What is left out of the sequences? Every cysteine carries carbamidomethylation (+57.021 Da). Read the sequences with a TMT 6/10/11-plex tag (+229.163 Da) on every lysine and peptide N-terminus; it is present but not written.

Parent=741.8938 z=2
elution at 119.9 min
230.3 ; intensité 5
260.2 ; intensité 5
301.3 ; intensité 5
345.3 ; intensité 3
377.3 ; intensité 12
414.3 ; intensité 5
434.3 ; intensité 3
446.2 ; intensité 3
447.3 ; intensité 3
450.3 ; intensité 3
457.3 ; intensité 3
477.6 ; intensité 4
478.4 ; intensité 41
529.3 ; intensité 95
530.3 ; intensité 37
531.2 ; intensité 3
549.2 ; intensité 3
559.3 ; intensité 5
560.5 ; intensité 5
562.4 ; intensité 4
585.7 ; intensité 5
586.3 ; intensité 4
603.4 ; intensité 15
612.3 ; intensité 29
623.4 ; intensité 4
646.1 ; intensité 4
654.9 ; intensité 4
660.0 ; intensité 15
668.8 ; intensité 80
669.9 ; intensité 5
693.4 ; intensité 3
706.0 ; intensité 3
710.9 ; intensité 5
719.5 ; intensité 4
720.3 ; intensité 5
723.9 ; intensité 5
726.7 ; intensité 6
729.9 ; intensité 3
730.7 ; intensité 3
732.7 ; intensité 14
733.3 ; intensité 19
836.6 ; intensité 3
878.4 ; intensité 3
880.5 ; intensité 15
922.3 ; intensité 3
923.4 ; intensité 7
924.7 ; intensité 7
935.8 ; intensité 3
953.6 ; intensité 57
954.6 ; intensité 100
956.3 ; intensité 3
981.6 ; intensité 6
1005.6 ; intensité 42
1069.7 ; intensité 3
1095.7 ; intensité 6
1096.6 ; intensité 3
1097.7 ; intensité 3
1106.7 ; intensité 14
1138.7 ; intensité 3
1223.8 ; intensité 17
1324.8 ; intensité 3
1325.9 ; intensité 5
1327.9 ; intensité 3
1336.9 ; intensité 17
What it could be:
1) FTPGTFTNQIQ, 99%
Formula: C65[13C]4H104N15[15N]O20
Error: +0.9 ppm
Share of listed intensity explained: 32%
Bond coverage: 7 of 10
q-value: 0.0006
Peptide ends: one end was not made by the enzyme
Order taken from the database: P3-F6
Peak labels: 260.2 y2 | 377.3 b1 | 450.3 a2 | 478.4 b2 | 586.3 y5-NH3 | 603.4 y5 | 880.5 b6 | 953.6 a7 | 981.6 b7 | 1005.6 y9 | 1095.7 b8 | 1096.6 b8 13C | 1106.7 y10 | 1223.8 b9 | 1336.9 b10

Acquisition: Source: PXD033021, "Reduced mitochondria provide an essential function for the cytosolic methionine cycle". In terms of species, the sample is from Paratrimastix pyriformis. Sample details: material: cells; tmt channels: differential centrifugation subcellular fractions (LOPIT). Protease: trypsin. How were the spectra acquired? On Orbitrap Fusion, using CID. MS2 resolution: low (0.5 m/z tolerance).